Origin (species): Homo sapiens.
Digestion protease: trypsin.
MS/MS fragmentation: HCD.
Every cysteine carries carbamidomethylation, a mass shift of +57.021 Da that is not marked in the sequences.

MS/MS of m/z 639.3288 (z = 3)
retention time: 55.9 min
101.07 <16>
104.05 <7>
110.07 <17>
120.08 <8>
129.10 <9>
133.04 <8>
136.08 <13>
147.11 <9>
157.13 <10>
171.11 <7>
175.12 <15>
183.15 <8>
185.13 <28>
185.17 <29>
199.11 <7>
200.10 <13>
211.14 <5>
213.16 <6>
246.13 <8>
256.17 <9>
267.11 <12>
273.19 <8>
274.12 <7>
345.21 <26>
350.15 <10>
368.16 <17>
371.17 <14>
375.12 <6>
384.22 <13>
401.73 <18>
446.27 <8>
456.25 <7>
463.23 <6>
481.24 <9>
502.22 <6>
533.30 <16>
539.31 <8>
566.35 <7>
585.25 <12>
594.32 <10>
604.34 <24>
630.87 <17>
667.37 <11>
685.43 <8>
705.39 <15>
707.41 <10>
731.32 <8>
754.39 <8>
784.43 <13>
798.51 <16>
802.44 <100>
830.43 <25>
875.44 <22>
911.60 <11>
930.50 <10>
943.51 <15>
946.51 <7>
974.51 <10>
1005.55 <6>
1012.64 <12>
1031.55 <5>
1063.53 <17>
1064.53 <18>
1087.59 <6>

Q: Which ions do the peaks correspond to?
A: 175.12 -> y1 | 446.27 -> y4 | 533.30 -> y5 | 604.34 -> y6 | 705.39 -> y7 | 802.44 -> y8 | 401.73 -> y8++ | 930.50 -> y9 | 1031.55 -> y10 | 185.13 -> b2 | 256.17 -> b3 | 384.22 -> b4 | 754.39 -> b7 | 784.43 -> y8-H2O | 157.13 -> a2 | 371.17 -> internal PLC | 502.22 -> internal PLCM | 731.32 -> internal PLCMTQ | 101.07 -> Imm-Q | 104.05 -> Imm-M | 133.04 -> Imm-C(cam)

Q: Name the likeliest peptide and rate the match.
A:
1) LAAQPLCMTQPTASGTLR (99%)

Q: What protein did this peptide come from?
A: Rhotekin (RTKN, Q9BST9), residues 300 to 317.

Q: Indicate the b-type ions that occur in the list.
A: b2, b3, b4 and b7.

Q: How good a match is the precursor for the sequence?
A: Calculated m/z 639.3291 implies an error of -0.5 ppm.

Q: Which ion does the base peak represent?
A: m/z 802.44 represents y8, namely the last 8 residues (PTASGTLR), charge 1+.